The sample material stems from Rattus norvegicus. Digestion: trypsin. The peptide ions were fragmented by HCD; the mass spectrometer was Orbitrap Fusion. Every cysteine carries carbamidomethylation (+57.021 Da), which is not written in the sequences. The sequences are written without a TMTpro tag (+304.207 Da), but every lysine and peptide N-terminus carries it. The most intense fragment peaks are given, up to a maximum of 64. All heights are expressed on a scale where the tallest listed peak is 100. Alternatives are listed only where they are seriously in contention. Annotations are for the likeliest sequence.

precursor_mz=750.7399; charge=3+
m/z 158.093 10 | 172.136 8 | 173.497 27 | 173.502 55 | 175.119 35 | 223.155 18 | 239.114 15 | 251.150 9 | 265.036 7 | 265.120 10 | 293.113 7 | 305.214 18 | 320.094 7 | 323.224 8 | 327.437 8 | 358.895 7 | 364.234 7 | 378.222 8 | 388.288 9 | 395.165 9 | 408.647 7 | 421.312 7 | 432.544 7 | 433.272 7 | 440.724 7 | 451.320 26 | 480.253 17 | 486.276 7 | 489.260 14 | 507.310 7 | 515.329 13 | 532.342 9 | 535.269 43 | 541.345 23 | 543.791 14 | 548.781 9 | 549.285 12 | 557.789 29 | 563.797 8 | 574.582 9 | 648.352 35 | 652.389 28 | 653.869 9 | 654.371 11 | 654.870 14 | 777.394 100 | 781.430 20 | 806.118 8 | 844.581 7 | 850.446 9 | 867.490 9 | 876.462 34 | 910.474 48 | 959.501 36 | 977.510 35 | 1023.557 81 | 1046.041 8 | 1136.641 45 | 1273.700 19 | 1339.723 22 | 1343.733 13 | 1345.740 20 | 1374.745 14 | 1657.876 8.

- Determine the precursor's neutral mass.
  2249.198 Da. Working: subtract the proton mass 1.00728 from the m/z, then multiply by 3.

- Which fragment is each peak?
  175.119  y1
515.329  y4
652.389  y5
781.430  y6
910.474  y7
1023.557  y8
1136.641  y9
1273.700  y10
1374.745  y11
535.269  b2
648.352  b3
777.394  b4
876.462  b5
977.510  b6
557.789  b7^2
158.093  y1-NH3
959.501  b6-H2O
548.781  b7-H2O^2
223.155  internal HL-CO
239.114  internal TH
251.150  internal HL
364.234  internal HLI
395.165  internal EHQ
305.214  intact tag
549.285  b7-H2O^2 M+1

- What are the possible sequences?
  DDLEVTHLIEEHQLVR
Confidence: 0.99

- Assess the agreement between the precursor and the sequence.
  The error is +0.1 ppm, given a calculated m/z of 750.7398.

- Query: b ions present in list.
  b2, b3, b4, b5, b6 and b7.

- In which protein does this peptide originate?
  Ro60, Y RNA binding protein (Ro60, A0ABK0LK12), residues 261 to 276.